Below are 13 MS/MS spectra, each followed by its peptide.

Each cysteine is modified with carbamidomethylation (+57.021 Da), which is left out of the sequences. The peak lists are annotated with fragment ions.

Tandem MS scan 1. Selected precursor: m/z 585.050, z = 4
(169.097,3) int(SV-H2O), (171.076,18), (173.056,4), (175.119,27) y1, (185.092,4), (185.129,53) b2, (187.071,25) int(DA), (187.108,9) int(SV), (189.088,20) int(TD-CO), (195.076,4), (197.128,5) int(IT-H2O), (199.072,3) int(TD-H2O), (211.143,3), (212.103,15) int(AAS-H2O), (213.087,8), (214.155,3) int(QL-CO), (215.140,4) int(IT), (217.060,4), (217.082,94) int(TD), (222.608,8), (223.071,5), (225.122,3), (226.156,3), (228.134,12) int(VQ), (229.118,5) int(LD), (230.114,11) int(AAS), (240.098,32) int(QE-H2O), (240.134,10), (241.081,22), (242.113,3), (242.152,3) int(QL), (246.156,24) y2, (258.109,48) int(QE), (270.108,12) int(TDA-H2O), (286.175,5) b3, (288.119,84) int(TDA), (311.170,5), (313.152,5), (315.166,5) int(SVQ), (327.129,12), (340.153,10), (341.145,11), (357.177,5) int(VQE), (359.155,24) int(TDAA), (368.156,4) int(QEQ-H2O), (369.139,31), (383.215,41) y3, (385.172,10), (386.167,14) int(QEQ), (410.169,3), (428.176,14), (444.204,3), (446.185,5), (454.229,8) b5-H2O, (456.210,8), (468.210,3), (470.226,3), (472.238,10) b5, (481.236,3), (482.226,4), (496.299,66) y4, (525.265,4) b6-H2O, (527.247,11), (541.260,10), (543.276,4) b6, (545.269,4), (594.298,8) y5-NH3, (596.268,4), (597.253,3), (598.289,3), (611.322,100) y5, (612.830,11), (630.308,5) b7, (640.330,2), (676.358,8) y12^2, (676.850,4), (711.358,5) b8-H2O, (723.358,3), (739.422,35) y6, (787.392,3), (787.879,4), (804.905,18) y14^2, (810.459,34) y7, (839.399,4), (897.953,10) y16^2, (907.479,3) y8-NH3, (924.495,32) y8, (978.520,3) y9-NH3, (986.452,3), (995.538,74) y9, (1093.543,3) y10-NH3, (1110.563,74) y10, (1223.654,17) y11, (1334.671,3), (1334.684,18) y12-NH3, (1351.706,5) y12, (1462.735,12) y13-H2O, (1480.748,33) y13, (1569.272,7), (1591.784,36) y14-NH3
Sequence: AITDAASVQEQLDANAKDIHAR, 99%

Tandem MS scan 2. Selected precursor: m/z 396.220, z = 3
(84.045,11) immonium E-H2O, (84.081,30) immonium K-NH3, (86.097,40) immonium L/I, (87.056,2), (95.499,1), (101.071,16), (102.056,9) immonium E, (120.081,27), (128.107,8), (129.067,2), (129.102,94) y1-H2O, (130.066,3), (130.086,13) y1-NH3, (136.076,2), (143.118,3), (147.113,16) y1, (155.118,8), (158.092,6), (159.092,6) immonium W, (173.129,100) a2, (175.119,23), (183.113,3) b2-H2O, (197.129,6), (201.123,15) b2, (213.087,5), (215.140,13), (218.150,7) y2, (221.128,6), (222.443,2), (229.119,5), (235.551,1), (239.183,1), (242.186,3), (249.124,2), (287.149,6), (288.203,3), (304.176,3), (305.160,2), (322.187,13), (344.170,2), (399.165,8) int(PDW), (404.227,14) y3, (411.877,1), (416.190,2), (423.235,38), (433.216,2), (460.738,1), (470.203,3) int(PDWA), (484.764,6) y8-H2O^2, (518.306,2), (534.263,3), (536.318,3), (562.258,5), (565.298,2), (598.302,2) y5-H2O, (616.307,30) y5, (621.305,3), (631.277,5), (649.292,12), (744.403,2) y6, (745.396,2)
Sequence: TVEIKPDWAK, 99%

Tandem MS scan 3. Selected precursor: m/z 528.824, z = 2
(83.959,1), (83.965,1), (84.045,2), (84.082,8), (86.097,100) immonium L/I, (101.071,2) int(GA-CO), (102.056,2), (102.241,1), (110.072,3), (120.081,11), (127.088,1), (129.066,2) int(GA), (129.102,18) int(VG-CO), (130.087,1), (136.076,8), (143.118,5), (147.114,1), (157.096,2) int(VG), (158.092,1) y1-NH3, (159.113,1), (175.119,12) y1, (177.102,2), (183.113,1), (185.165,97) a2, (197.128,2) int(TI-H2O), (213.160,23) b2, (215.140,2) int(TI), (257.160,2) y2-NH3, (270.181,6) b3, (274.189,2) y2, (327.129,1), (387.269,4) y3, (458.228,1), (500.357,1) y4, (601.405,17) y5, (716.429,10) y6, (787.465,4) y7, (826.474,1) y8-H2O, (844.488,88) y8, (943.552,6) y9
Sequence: IVGADTIIVR, 99%

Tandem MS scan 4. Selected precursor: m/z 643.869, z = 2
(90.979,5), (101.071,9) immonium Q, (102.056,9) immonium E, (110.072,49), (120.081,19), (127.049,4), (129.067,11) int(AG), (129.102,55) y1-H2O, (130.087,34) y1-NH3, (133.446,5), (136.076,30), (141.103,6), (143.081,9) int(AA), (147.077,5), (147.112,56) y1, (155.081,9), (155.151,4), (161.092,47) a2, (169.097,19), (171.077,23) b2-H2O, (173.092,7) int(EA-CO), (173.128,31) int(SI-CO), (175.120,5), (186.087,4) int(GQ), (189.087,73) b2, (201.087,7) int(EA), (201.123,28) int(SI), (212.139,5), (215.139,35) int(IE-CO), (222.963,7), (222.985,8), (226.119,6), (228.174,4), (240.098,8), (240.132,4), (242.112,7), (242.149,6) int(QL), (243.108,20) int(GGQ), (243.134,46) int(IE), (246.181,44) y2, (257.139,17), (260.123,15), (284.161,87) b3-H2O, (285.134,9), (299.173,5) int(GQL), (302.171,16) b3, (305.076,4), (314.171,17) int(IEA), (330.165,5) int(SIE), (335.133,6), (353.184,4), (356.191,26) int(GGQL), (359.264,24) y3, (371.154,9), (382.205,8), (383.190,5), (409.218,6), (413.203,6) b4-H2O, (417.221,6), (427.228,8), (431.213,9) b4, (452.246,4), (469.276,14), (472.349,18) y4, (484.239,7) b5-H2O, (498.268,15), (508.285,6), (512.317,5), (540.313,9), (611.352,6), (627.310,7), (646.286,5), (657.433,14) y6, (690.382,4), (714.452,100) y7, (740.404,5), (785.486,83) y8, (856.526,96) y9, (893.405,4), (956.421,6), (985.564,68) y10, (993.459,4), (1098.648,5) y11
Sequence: TSIEAAGGQLIVK, 99%

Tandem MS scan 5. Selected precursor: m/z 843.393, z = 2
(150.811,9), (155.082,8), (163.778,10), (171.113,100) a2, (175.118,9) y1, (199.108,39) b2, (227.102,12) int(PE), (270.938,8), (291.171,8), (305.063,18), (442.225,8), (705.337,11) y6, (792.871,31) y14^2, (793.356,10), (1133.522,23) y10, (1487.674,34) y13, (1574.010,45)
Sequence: TPPEQAEEVCGEALR, 90%

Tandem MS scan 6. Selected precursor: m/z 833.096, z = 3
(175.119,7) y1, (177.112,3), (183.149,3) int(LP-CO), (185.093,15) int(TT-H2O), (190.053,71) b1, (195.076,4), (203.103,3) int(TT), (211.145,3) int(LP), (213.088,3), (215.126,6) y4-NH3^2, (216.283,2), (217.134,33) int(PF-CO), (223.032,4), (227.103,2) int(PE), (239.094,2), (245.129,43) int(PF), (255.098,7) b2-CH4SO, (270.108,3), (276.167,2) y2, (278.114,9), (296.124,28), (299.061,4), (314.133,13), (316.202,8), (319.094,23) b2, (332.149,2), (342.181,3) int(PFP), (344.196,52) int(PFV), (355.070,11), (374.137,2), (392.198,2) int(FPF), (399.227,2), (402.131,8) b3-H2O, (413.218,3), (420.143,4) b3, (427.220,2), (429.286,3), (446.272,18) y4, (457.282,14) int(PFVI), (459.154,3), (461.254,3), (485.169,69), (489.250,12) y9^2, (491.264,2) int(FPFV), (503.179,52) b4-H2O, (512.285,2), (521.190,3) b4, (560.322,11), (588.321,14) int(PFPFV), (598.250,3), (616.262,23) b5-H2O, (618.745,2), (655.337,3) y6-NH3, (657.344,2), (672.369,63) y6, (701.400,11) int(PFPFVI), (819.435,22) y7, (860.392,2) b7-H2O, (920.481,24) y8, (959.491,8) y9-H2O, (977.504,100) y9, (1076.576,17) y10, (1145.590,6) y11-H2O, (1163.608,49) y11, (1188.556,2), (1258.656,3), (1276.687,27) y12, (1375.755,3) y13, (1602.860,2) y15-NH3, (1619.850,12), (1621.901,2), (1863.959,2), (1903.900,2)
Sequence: [Acetyl]-M[Oxidation]ETTLPFPFVISVGTFPEGLTR, 99%

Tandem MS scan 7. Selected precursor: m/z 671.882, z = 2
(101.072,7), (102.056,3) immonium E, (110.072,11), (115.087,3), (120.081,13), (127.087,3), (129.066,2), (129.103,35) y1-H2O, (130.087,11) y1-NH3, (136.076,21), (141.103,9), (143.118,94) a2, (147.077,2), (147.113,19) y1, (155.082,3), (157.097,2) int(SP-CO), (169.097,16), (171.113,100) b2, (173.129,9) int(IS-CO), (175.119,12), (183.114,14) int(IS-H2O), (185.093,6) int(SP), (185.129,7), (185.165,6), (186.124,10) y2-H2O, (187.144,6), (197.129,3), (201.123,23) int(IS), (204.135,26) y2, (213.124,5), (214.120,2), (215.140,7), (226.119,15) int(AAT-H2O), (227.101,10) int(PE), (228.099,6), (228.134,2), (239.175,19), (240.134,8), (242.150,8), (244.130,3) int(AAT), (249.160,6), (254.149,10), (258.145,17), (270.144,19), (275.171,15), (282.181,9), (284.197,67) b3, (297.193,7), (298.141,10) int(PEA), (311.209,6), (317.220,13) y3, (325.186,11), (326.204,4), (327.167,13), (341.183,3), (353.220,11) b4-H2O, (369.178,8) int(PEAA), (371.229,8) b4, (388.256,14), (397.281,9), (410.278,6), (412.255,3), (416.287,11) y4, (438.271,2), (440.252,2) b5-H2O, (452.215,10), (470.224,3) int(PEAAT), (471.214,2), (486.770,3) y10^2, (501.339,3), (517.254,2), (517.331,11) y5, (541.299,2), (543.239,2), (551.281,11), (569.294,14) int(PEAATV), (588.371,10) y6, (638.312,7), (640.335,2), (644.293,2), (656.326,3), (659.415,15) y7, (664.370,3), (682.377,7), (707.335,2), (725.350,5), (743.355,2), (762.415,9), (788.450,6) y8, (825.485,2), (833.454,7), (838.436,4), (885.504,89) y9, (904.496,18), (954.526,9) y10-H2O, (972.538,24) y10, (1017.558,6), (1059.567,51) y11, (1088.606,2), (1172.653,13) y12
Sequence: AVISSPEAATVIGK, 99%

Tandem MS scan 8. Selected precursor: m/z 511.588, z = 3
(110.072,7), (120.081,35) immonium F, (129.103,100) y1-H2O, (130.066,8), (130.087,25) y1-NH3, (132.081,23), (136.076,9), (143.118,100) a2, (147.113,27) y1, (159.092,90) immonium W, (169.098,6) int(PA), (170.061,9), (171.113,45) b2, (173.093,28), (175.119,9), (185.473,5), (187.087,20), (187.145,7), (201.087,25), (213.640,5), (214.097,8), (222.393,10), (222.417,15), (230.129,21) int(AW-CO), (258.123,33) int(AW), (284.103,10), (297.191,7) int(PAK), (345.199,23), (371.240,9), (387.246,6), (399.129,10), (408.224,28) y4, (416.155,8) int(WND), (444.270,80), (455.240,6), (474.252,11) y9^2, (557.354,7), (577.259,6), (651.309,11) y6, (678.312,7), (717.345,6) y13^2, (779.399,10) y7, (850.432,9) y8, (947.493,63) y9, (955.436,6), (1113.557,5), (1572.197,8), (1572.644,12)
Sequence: VAWNDPAKQDGGFK, 99%

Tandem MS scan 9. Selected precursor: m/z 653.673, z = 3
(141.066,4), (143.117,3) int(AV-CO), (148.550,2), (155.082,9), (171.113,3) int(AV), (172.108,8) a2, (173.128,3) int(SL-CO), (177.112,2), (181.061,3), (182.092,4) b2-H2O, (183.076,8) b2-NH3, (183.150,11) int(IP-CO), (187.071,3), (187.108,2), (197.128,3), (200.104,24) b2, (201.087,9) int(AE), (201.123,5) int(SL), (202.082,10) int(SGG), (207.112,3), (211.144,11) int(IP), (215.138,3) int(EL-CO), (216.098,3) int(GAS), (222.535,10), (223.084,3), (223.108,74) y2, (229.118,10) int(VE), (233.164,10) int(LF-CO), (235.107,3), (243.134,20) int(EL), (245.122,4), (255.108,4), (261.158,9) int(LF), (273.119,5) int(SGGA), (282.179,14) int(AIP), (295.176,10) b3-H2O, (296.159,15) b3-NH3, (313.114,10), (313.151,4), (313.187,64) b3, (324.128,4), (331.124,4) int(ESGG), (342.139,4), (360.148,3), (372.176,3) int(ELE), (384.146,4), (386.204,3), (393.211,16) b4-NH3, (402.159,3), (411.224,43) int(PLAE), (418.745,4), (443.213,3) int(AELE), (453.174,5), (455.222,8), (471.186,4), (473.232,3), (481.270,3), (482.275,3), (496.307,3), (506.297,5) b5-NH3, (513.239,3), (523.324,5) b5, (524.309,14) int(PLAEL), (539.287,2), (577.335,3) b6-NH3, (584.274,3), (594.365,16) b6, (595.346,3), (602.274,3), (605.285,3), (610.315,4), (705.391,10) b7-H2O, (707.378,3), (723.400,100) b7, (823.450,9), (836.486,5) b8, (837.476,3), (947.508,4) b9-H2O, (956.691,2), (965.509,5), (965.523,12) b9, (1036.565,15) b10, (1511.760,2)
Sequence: QAIPLAELEAVESGGASLFG, 90%

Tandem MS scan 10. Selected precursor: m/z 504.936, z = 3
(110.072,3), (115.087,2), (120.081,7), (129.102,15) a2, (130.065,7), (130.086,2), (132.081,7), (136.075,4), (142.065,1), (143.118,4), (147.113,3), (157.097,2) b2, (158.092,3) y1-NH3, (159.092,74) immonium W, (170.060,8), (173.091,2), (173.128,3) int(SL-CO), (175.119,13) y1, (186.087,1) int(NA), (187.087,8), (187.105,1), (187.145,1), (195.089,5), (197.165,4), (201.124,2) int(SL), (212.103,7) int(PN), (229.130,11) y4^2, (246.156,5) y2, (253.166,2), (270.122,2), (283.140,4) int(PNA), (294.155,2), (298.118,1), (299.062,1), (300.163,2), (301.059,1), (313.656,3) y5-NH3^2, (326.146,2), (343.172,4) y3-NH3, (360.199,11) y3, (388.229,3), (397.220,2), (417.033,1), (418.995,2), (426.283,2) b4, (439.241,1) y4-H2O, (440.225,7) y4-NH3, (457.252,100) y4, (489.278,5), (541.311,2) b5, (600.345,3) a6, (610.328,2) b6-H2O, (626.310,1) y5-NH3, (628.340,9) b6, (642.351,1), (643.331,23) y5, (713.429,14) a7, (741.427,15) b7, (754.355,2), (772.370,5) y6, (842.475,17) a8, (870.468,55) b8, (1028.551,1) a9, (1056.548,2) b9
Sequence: GVIRDSLEWPNAR, 99%

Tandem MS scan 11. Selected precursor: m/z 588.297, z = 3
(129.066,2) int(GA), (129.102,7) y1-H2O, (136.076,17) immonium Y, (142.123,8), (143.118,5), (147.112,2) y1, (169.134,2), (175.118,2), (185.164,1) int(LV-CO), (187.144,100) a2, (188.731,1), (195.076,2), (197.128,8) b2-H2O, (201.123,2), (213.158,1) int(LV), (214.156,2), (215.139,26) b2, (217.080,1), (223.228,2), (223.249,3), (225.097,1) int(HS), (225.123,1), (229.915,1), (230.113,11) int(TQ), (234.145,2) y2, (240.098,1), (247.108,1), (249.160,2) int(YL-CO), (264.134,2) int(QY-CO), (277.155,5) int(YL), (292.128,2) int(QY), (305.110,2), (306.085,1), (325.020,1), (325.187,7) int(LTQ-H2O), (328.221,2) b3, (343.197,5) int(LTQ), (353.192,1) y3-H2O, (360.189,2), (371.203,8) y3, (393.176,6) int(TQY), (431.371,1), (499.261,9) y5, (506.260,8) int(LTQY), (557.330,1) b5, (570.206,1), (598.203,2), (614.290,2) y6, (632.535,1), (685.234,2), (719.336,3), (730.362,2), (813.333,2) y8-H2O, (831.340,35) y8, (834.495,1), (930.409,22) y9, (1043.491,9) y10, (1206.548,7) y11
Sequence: TILTQYLVGCDGAHSK, 99%

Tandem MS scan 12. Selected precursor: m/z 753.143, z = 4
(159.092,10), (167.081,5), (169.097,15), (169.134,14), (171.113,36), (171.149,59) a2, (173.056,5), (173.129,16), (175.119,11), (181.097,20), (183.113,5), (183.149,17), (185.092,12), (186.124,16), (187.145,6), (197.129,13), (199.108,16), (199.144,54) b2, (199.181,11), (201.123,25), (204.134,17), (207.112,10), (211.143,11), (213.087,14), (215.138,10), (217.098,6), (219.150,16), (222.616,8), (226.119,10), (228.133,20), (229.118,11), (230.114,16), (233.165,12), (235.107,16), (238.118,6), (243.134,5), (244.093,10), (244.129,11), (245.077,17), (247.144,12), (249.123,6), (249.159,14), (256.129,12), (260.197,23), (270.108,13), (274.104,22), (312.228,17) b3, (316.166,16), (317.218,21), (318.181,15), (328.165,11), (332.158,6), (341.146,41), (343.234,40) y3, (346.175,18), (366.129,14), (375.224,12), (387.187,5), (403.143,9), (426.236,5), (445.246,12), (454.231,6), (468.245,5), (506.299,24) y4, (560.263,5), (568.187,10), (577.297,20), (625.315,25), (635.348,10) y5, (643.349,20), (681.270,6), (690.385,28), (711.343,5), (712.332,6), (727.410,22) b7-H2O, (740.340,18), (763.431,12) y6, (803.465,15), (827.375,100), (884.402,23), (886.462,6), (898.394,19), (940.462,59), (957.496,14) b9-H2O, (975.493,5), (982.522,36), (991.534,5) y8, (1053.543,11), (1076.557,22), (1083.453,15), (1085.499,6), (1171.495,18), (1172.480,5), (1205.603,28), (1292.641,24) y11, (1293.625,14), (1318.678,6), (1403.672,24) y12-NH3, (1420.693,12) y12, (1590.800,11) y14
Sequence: VVIFTQGTEPTFVAVQGEDEVKEYPVK, 90%

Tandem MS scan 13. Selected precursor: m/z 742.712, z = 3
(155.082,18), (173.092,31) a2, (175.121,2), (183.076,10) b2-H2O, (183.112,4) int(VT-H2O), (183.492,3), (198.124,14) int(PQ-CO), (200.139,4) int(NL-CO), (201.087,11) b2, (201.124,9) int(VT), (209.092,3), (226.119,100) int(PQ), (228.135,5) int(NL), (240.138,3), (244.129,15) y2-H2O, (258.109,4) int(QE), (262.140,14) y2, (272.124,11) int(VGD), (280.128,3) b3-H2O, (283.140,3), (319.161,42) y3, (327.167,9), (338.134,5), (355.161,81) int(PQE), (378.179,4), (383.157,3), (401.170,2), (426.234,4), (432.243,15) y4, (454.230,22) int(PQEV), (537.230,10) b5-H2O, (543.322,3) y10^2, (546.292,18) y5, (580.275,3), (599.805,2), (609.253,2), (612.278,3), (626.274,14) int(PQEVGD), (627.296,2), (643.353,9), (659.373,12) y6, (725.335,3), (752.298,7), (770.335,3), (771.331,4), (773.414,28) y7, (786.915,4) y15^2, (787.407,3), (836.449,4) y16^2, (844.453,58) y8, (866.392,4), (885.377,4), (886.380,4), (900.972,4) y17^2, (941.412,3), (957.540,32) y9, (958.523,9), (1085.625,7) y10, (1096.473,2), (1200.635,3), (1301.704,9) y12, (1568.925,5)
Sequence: EAPQEVGDVTDKLANLNIGDK, 99%

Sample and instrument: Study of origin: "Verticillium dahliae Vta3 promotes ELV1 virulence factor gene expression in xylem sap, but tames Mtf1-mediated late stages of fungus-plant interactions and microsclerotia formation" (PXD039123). Origin (species): Verticillium dahliae JR2. The study examines how the transcription factor Vta3 of the tomato wilt fungus Verticillium dahliae controls virulence genes and the regulator Mtf1. For proteomics, GFP-Trap pull-downs from the wild type, a free-GFP strain and a Vta3-GFP strain tested whether Mtf1 co-purifies with Vta3. Peptides were generated by digestion with trypsin. Instrument: Q Exactive HF. The software merged each recognised isotope cluster into one peak at charge 1.